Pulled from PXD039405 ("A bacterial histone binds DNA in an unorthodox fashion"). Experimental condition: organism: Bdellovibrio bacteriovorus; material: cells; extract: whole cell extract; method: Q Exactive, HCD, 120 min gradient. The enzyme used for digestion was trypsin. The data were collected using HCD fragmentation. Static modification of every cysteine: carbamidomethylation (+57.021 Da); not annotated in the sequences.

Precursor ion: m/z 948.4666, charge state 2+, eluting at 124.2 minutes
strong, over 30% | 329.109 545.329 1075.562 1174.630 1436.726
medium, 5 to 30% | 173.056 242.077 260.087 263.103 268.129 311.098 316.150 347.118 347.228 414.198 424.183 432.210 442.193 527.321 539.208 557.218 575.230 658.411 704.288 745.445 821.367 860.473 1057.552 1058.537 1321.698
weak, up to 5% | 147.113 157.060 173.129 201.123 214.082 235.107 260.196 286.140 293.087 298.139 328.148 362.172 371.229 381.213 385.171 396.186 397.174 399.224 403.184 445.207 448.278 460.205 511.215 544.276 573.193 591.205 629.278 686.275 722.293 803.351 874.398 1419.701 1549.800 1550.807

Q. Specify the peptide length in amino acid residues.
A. Length: 18 residues.

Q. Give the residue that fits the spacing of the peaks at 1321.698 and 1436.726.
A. Taking the difference yields 115.028, in agreement with aspartate (D), residue mass 115.027.

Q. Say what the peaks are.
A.
| m/z | ion |
|---|---|
| 147.113 | y_1 |
| 173.056 | b_2 |
| 173.129 | internal-SI-CO |
| 201.123 | internal-SI |
| 235.107 | internal-DF-CO |
| 242.077 | b_3-H2O |
| 260.087 | b_3 |
| 260.196 | y_2 |
| 263.103 | internal-DF |
| 268.129 | internal-PTS-H2O |
| 286.140 | internal-PTS |
| 298.139 | internal-SID-H2O |
| 316.150 | internal-SID |
| 329.109 | b_4-H2O |
| 347.118 | b_4 |
| 347.228 | y_3 |
| 362.172 | internal-DFV |
| 399.224 | internal-SLPT |
| 403.184 | internal-SSID |
| 432.210 | a_5 |
| 442.193 | b_5-H2O |
| 448.278 | y_4 |
| 460.205 | b_5 |
| 527.321 | y_5-H2O |
| 545.329 | y_5 |
| 557.218 | b_6-H2O |
| 575.230 | b_6 |
| 658.411 | y_6 |
| 704.288 | b_7-H2O |
| 722.293 | b_7 |
| 745.445 | y_7 |
| 803.351 | b_8-H2O |
| 821.367 | b_8 |
| 860.473 | y_8 |
| 1057.552 | y_10-H2O |
| 1058.537 | y_10-NH3 |
| 1075.562 | y_10 |
| 1174.630 | y_11 |
| 1321.698 | y_12 |
| 1419.701 | y_13-NH3 |
| 1436.726 | y_13 |
| 1549.800 | y_14 |
| 1550.807 | y_14+i |

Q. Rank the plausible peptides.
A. {"DGSSIDFVQSDSLPTSLK": "near certain, 99%"}

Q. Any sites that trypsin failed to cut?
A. Missed cleavages: none.

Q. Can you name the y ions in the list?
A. y1, y2, y3, y4, y5, y6, y7, y8, y10, y11, y12, y13 and y14.